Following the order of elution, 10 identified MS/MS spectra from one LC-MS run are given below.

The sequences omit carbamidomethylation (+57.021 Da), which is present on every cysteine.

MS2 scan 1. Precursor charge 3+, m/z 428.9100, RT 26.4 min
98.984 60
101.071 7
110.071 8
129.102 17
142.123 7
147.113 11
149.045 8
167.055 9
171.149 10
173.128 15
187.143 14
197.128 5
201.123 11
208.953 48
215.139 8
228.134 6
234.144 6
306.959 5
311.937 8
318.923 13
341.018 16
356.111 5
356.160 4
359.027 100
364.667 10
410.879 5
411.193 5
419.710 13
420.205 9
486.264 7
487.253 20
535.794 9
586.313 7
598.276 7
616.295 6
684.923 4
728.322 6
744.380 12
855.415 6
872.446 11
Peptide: LTVVQKEPNEK (very high)
Chemical formula: C56H97N15O19; Error: -0.3 ppm; Protein: YrbG (BATR1942_11570, A0ABM5LZH8); Position in protein: 144-154; Observed mass: 1283.708 Da
Peak assignments: immonium Q = 101.071 | y1-H2O+ = 129.102 | y1+ = 147.113 | a2+ = 187.143 | b2-H2O+ = 197.128 | b2+ = 215.139 | y8++ = 486.264 | y4+ = 487.253 | y9++ = 535.794 | y10++ = 586.313 | y5-H2O+ = 598.276 | y5+ = 616.295 | y6+ = 744.380 | y7-NH3+ = 855.415 | y7+ = 872.446

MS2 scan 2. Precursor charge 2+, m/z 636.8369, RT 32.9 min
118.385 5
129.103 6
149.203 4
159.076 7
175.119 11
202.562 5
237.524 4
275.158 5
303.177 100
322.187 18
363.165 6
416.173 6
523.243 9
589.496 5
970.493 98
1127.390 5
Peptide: SAAGEIIRGDQR (high)
Chemical formula: C51H89N19O19; Error: +0.8 ppm; Protein: PTS system glucose-specific transporter subunit IICBA (BATR1942_04710, A0ABM5LVL4); Position in protein: 255-266; Observed mass: 1271.659 Da
Peak assignments: b2+ = 159.076 | y1+ = 175.119 | y2+ = 303.177 | b5+ = 416.173 | b10+ = 970.493

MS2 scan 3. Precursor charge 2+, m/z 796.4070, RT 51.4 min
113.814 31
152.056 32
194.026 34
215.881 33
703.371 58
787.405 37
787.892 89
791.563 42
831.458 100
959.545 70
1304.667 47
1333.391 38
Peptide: WTEDTKQQILSSR (high)
Chemical formula: C68H110N20O24; Error: -0.5 ppm; Protein: Nucleotide binding protein (BATR1942_01820, A0ABM5LU66); Position in protein: 76-88; Observed mass: 1590.799 Da
Peak assignments: y12++ = 703.371 | precursor-H2O++ = 787.405 | precursor-NH3++ = 787.892 | y7+ = 831.458 | y8+ = 959.545 | y11+ = 1304.667

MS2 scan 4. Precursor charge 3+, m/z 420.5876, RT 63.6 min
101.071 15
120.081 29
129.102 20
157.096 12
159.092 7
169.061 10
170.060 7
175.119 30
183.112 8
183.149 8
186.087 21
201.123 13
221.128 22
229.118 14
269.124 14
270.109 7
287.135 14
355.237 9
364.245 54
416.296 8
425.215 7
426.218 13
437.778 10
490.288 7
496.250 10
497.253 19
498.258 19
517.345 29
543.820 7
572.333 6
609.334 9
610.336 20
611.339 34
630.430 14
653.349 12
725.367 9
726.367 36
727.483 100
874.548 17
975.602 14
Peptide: VGQTFPLTIKR (very high)
Chemical formula: C58H98N16O15; Error: +1.0 ppm; Protein: RNA methyltransferase (BATR1942_01625, A0ABM5LU84); Position in protein: 14-24; Observed mass: 1258.741 Da
Peak assignments: immonium Q = 101.071 | immonium F = 120.081 | a2+ = 129.102 | b2+ = 157.096 | y1+ = 175.119 | int GQ = 186.087 | int GQT-H2O = 269.124 | int GQT = 287.135 | y6-H2O++ = 355.237 | y6++ = 364.245 | y3+ = 416.296 | y7++ = 437.778 | y4+ = 517.345 | y9-NH3++ = 543.820 | y10-NH3++ = 572.333 | y5+ = 630.430 | y6+ = 727.483 | y7+ = 874.548 | y8+ = 975.602

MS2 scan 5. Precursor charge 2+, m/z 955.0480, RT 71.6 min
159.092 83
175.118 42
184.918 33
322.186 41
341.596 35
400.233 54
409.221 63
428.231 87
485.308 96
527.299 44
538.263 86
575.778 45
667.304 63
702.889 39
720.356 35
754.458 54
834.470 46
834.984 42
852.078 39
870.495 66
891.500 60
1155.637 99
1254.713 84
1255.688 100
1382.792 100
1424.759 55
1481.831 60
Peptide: GLAWVKVEQEGVKGPIAK (high)
Chemical formula: C88H145N23O24; Error: -1.0 ppm; Protein: Aspartate--tRNA(Asp/Asn) ligase (aspS, A0ABM5LZS3); Position in protein: 355-372; Observed mass: 1908.081 Da
Peak assignments: immonium W = 159.092 | a4+ = 400.233 | b4+ = 428.231 | y5+ = 485.308 | b5+ = 527.299 | b7+ = 754.458 | y15++ = 834.470 | y11+ = 1155.637 | y12+ = 1254.713 | y13+ = 1382.792 | b14+ = 1481.831

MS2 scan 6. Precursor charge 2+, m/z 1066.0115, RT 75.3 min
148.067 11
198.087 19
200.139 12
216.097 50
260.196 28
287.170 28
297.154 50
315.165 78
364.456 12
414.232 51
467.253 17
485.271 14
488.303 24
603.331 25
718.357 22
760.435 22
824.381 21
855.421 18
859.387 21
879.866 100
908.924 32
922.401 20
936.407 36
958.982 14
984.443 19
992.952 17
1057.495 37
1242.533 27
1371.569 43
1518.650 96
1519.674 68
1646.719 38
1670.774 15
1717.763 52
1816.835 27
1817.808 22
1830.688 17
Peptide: NTVVAKFEEEEHDDDIIK (very high)
Chemical formula: C92H143N23O35; Error: -1.5 ppm; Protein: Polyribonucleotide nucleotidyltransferase (pnp, A0ABM5LWP3); Position in protein: 275-292; Observed mass: 2130.008 Da
Peak assignments: b2-H2O+ = 198.087 | int AK = 200.139 | b2+ = 216.097 | y2+ = 260.196 | a3+ = 287.170 | b3-H2O+ = 297.154 | b3+ = 315.165 | b4+ = 414.232 | b5-H2O+ = 467.253 | b5+ = 485.271 | y4+ = 488.303 | y5+ = 603.331 | y6+ = 718.357 | b7+ = 760.435 | y7+ = 855.421 | y14++ = 859.387 | b15++ = 879.866 | y15++ = 908.924 | b16++ = 936.407 | b17-NH3++ = 984.443 | b17++ = 992.952 | precursor-NH3++ = 1057.495 | y10+ = 1242.533 | y11+ = 1371.569 | y12+ = 1518.650 | y13+ = 1646.719 | y14+ = 1717.763 | y15+ = 1816.835

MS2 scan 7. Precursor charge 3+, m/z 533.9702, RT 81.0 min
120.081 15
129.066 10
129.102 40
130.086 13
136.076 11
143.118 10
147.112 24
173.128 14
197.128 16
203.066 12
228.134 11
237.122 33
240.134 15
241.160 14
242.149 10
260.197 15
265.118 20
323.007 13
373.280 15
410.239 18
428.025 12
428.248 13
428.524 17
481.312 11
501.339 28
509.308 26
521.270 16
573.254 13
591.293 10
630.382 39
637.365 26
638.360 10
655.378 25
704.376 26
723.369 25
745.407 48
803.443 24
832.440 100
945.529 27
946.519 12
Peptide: EKGLVQISDEGALLK (very high)
Chemical formula: C70H122N18O24; Error: +0.5 ppm; Protein: Aspartyl/glutamyl-tRNA(Asn/Gln) amidotransferase subunit B (gatB, A0ABM5LTF7); Position in protein: 407-421; Observed mass: 1598.889 Da
Peak assignments: int GA = 129.066 | y1-H2O+ = 129.102 | y1-NH3+ = 130.086 | y1+ = 147.112 | int SD = 203.066 | int VQ = 228.134 | b2-H2O+ = 240.134 | int QI = 242.149 | y2+ = 260.197 | y3+ = 373.280 | b4-H2O+ = 410.239 | b4+ = 428.248 | y5+ = 501.339 | b5-H2O+ = 509.308 | y6+ = 630.382 | b6-H2O+ = 637.365 | b6+ = 655.378 | y7+ = 745.407 | y8+ = 832.440 | y9+ = 945.529

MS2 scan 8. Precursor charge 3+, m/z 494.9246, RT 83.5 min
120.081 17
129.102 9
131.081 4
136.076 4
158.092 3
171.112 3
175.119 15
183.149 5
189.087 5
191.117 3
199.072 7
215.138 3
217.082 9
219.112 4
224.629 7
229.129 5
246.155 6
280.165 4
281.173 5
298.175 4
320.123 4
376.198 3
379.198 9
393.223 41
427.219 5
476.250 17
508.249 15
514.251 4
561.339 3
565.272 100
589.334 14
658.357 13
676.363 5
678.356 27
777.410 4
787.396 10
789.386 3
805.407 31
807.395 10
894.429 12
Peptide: KYSPISELGDFAR (very high)
Chemical formula: C67H103N17O21; Error: +0.4 ppm; Protein: Transcriptional regulator for sigma-G-dependent genes (BATR1942_18890, A0ABM5M3G8); Position in protein: 48-60; Observed mass: 1481.752 Da
Peak assignments: immonium F = 120.081 | immonium Y = 136.076 | y1-NH3+ = 158.092 | int LG = 171.112 | y1+ = 175.119 | int SE-CO = 189.087 | int FA-CO = 191.117 | int SE-H2O = 199.072 | int SE = 217.082 | int FA = 219.112 | y2-NH3+ = 229.129 | y2+ = 246.155 | int SPI-H2O = 280.165 | int SPI = 298.175 | int GDF = 320.123 | y3-NH3+ = 376.198 | b3+ = 379.198 | y3+ = 393.223 | int PISE = 427.219 | b4+ = 476.250 | y4+ = 508.249 | a5+ = 561.339 | y5+ = 565.272 | b5+ = 589.334 | b6-H2O+ = 658.357 | b6+ = 676.363 | y6+ = 678.356 | a7+ = 777.410 | b7-H2O+ = 787.396 | y7-H2O+ = 789.386 | b7+ = 805.407 | y7+ = 807.395 | y8+ = 894.429

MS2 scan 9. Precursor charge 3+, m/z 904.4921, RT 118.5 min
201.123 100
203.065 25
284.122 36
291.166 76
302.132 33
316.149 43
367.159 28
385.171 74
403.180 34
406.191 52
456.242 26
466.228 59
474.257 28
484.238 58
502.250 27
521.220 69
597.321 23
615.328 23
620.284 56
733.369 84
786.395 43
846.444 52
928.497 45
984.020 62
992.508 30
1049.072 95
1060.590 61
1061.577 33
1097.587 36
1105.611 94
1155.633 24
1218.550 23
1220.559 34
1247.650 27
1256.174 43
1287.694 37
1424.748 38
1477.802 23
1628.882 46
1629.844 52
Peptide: TVDSVILQNIGFHNITLILVDDGSK (very high)
Chemical formula: C121H199N31O39; Error: +0.1 ppm; Protein: Glycosyltransferase (BATR1942_14760, A0ABM5M178); Position in protein: 52-76; Observed mass: 2710.454 Da
Peak assignments: b2+ = 201.123 | int DS = 203.065 | y3+ = 291.166 | y6-NH3++ = 302.132 | b3+ = 316.149 | b4-H2O+ = 385.171 | b4+ = 403.180 | y4+ = 406.191 | a5+ = 474.257 | b5-H2O+ = 484.238 | b5+ = 502.250 | y5+ = 521.220 | b6-H2O+ = 597.321 | b6+ = 615.328 | y6+ = 620.284 | y7+ = 733.369 | y8+ = 846.444 | y17++ = 928.497 | y18-NH3++ = 984.020 | y19++ = 1049.072 | y10+ = 1060.590 | y20++ = 1105.611 | y23-NH3++ = 1247.650 | y23++ = 1256.174 | b12+ = 1287.694 | b13+ = 1424.748 | y15+ = 1628.882

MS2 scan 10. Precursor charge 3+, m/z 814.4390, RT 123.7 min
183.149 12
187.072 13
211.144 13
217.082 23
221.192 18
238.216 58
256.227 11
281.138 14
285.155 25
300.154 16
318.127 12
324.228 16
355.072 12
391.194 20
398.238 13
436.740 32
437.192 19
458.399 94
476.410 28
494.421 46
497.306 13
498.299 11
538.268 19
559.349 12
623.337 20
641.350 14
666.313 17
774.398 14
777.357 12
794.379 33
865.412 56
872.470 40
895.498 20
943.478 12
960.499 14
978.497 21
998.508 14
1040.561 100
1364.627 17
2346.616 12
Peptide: SETPILPIIIGEEALAQQFSER (high)
Chemical formula: C109H177N27O36; Error: +4.2 ppm; Protein: 8-amino-7-ketopelargonate synthase (BATR1942_06300, A0ABM5LWI7); Position in protein: 317-338; Observed mass: 2440.295 Da
Peak assignments: b2+ = 217.082 | int IGE = 300.154 | b3+ = 318.127 | int PIL = 324.228 | y3+ = 391.194 | y4+ = 538.268 | b6-H2O+ = 623.337 | b6+ = 641.350 | y5+ = 666.313 | y6-NH3+ = 777.357 | y6+ = 794.379 | y7+ = 865.412 | y8-H2O+ = 960.499 | y8+ = 978.497 | y12+ = 1364.627
Apparently also in the isolation window: GVQLVLDAVLDYLPAPTDVEAIK, 3+, precursor 813.79. Ions: b3+ = 285.155 | b4+ = 398.238 | b5+ = 497.306 | y8+ = 872.470 | y10+ = 1040.561

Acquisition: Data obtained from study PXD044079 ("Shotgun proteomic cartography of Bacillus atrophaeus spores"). Sample from Bacillus atrophaeus ATCC 9372. Recorded for this sample: strain: ATCC 9372; material: spores; extract: SDS-PAGE single band, trypsin digest. The digest was prepared with trypsin. Spectra from Q Exactive HF.